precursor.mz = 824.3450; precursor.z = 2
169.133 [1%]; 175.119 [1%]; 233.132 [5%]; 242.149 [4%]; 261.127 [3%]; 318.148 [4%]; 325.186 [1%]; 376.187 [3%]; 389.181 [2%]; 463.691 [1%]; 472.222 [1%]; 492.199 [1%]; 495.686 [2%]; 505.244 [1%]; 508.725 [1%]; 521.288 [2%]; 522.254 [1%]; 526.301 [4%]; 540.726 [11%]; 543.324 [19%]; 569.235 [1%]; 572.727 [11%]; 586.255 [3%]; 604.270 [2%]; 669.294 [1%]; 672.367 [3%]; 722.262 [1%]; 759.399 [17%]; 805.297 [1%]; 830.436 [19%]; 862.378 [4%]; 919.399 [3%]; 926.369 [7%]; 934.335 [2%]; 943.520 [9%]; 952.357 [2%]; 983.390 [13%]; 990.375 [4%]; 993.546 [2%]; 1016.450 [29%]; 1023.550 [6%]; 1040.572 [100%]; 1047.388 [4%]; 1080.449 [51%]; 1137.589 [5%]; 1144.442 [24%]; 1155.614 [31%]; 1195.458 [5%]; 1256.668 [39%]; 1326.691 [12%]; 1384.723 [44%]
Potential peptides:
#1 GALFDPGPC[+57.0215]M[+15.9949]YM[+15.9949]EK, probability 90%
Mods: carbamidomethylation on C9, oxidation on M10 and oxidation on M12; Molecular formula: C71H106N16O23S3; Calculated monoisotopic mass: 1646.6779 Da; Bond coverage: 5 of 13; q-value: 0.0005; Measured neutral mass: 1646.675 Da
Fragment assignments:
- 242.149: b3
- 463.691: y7-CH4SO++
- 495.686: y7++
- 522.254: y4-CH4SO
- 540.726: y9-CH4SO++
- 569.235: y4-NH3
- 572.727: y9++
- 586.255: y4
- 669.294: y5-CH4SO
- 926.369: y7-CH4SO
- 983.390: y8-CH4SO
- 990.375: y7
- 1047.388: y8
- 1080.449: y9-CH4SO
- 1144.442: y9

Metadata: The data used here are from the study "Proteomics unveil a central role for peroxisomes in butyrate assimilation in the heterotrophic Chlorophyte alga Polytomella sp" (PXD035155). The sample under study is from Polytomella sp. SAG 198.80. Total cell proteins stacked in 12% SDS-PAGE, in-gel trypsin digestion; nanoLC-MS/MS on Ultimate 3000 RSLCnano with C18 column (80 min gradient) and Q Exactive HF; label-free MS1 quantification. Recorded for this sample: strain: SAG 198.80; material: cells; medium: HAP medium with acetate (1 gC/L); time: exponential growth phase. Digestion was done with trypsin. The experiment used Q Exactive HF as its mass spectrometer.